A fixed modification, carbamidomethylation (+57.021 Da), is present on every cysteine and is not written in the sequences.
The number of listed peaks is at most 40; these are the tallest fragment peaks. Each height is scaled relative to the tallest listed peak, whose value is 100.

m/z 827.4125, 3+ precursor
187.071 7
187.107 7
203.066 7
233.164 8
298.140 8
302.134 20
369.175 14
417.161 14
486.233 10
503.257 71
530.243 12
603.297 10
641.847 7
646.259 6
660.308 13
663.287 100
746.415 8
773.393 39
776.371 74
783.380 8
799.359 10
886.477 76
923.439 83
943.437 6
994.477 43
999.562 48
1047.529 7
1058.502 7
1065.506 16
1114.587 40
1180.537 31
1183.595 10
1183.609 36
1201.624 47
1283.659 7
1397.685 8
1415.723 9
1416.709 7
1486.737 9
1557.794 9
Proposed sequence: [Glu->pyro-Glu]-EVGTPHGIILDSVDAAFICPGSSR, probability 35%
Neutral mass: 2479.216 Da
Explained peaks:
187.071 7 int DA
187.107 7 int SV
203.066 7 int DS
233.164 8 unknown
298.140 8 unknown
302.134 20 int DSV
369.175 14 b4
417.161 14 int DSVD
486.233 10 y5-NH3
503.257 71 y5
530.243 12 unknown
603.297 10 unknown
641.847 7 b13-H2O 2+
646.259 6 y6-NH3
660.308 13 b7
663.287 100 y6
746.415 8 unknown
773.393 39 b8
776.371 74 y7
783.380 8 unknown
799.359 10 unknown
886.477 76 b9
923.439 83 y8
943.437 6 unknown
994.477 43 y9
999.562 48 b10
1047.529 7 y20-H2O 2+
1058.502 7 unknown
1065.506 16 y10
1114.587 40 b11
1180.537 31 y11
1183.595 10 unknown
1183.609 36 b12-H2O
1201.624 47 b12
1283.659 7 unknown
1397.685 8 unknown
1415.723 9 b14
1416.709 7 unknown
1486.737 9 b15
1557.794 9 b16

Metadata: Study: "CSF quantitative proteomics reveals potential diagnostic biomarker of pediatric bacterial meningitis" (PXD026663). Material from Homo sapiens was analysed. Sample conditions: material: cerebrospinal fluid. The proteins underwent trypsin digestion. Spectrometer: Q Exactive. The software merged each recognised isotope cluster into one peak at charge 1.